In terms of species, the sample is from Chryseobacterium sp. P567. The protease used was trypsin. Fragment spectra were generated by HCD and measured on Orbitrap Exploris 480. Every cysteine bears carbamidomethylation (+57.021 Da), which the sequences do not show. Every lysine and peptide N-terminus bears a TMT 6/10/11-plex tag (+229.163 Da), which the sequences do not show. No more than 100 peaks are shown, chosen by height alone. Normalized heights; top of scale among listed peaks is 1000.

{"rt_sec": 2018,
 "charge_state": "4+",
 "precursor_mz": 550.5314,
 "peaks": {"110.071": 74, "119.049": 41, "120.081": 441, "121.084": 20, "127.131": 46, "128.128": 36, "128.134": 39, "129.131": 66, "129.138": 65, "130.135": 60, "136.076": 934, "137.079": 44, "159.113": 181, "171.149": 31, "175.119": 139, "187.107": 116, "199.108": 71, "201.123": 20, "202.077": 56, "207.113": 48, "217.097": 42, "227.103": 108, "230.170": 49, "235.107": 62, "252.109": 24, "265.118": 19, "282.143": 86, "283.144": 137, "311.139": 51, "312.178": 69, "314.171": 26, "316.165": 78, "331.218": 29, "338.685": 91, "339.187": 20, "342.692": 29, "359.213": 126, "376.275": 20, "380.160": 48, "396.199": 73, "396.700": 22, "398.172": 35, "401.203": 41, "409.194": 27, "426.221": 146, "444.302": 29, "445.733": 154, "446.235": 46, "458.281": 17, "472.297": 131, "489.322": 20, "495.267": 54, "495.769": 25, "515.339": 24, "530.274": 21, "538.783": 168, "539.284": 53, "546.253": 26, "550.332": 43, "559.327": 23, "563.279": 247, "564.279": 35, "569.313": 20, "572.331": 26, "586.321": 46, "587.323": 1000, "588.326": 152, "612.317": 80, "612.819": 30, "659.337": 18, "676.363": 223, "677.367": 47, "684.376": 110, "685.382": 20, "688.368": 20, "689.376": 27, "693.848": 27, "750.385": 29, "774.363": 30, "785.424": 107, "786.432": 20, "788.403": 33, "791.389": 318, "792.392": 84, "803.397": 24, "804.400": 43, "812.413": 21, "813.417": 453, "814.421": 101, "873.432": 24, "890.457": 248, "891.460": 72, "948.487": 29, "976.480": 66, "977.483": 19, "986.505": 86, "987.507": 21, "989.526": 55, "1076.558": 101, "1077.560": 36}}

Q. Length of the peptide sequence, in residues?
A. 16 residues in total.

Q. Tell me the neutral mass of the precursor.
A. That works out to 2198.096 Da: (m/z − 1.00728) × 4.

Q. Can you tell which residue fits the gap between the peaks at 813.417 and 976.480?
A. A gap of 163.063 fits tyrosine (Y), residue mass 163.063.

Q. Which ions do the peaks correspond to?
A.
mz,ion
175.119,y1+
312.178,y2+
426.221,y3+
563.279,y4+
282.143,y4++
676.363,y5+
338.685,y5++
791.389,y6+
396.199,y6++
890.457,y7+
445.733,y7++
989.526,y8+
495.267,y8++
1076.558,y9+
538.783,y9++
612.317,y10++
693.848,y11++
359.213,b1+
472.297,b2+
587.323,b3+
684.376,b4+
813.417,b5+
976.480,b6+
409.194,y3-NH3+
546.253,y4-NH3+
659.337,y5-NH3+
774.363,y6-NH3+
873.432,y7-NH3+
530.274,y9-NH3++
569.313,b3-H2O+
331.218,a1+
444.302,a2+
559.327,a3+
785.424,a5+
948.487,a6+
159.113,int. SV-CO
187.107,int. SV
199.108,int. PE-CO
207.113,int. FS-CO
217.097,int. FS-H2O
227.103,int. PE
235.107,int. FS
252.109,int. HN
283.144,int. YF-CO
311.139,int. YF
314.171,int. VVD
380.160,int. YFS-H2O
398.172,int. YFS
401.203,int. SVVD
110.071,immonium H
120.081,immonium F
136.076,immonium Y
230.170,cleaved tag
127.131,tag reporter
128.128,tag reporter
128.134,tag reporter
129.131,tag reporter
129.138,tag reporter
130.135,tag reporter
121.084,immonium F isotope
137.079,immonium Y isotope
339.187,y5++ isotope
396.700,y6++ isotope
446.235,y7++ isotope
495.769,y8++ isotope
539.284,y9++ isotope
564.279,y4+ isotope
588.326,b3+ isotope
612.819,y10++ isotope
677.367,y5+ isotope
685.382,b4+ isotope
786.432,a5+ isotope
792.392,y6+ isotope
814.421,b5+ isotope
891.460,y7+ isotope
977.483,b6+ isotope
1077.560,y9+ isotope

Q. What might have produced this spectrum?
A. ELDPEYFSVVDIHNHR (confident, 99%)

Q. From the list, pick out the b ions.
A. b1, b2, b3, b4, b5 and b6.

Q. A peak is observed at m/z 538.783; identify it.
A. That peak, m/z 538.783, is y9++: the last 9 residues (SVVDIHNHR), charge 2+.

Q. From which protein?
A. tRNA dimethylallyltransferase (miaA, A0A411DK95, Chryseobacterium indologenes), residues 145 to 160.